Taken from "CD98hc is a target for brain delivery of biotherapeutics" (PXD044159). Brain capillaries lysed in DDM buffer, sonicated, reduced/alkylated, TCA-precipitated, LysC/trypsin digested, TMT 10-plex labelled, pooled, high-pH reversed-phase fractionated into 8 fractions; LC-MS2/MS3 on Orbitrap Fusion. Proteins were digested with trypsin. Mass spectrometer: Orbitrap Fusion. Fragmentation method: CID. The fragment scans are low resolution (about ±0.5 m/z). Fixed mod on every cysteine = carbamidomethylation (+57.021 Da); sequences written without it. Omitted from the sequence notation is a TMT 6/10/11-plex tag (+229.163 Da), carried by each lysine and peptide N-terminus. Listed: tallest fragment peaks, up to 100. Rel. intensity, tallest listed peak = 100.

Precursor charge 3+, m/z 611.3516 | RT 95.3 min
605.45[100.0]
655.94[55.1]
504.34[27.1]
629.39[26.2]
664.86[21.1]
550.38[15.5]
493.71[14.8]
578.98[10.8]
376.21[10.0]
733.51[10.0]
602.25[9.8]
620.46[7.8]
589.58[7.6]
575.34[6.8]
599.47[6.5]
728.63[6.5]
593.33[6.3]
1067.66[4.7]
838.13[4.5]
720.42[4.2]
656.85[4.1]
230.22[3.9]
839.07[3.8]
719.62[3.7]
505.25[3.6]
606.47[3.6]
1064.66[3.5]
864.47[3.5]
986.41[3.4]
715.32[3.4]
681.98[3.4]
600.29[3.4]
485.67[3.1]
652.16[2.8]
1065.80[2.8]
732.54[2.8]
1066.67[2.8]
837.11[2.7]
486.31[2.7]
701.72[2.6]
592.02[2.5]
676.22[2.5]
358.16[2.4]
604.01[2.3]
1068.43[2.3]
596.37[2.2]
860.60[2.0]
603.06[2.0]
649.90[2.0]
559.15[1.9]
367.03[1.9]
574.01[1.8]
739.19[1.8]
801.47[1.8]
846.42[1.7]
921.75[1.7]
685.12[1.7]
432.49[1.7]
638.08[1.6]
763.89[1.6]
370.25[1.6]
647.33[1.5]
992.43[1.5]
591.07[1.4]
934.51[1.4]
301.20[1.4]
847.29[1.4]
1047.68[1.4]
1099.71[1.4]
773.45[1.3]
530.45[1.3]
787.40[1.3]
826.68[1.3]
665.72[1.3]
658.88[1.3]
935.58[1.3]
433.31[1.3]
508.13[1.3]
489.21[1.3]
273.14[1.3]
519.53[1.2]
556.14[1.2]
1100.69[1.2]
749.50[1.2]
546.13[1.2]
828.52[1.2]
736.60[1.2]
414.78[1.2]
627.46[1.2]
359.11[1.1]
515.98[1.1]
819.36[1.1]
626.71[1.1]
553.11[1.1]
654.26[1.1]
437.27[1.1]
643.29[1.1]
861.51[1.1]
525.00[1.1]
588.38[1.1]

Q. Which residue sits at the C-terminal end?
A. Lysine (K)

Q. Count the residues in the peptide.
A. The peptide has 13 residues.

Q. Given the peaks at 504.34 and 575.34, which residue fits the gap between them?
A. The distance between the peaks is 71.00, which fits the residue mass of alanine (A), 71.04.

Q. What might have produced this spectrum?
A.
1) VCLAQNALGTAQK | 0.99

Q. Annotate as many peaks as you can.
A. 605.45 [parent-H2O³⁺], 655.94 [b11-H2O²⁺], 504.34 [y2], 629.39 [b10²⁺], 664.86 [b11²⁺], 550.38 [b8²⁺], 493.71 [b7²⁺], 578.98 [b9²⁺], 376.21 [y1], 733.51 [y5], 602.25 [b3], 575.34 [y3], 505.25 [y2 isotope], 986.41 [b7], 715.32 [y5-H2O], 486.31 [y2-H2O], 603.06 [b3 isotope]

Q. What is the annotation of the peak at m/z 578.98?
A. The peak at m/z 578.98 belongs to b9²⁺, i.e. the first 9 residues (VCLAQNALG), charge 2+.

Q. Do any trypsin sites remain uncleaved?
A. Zero.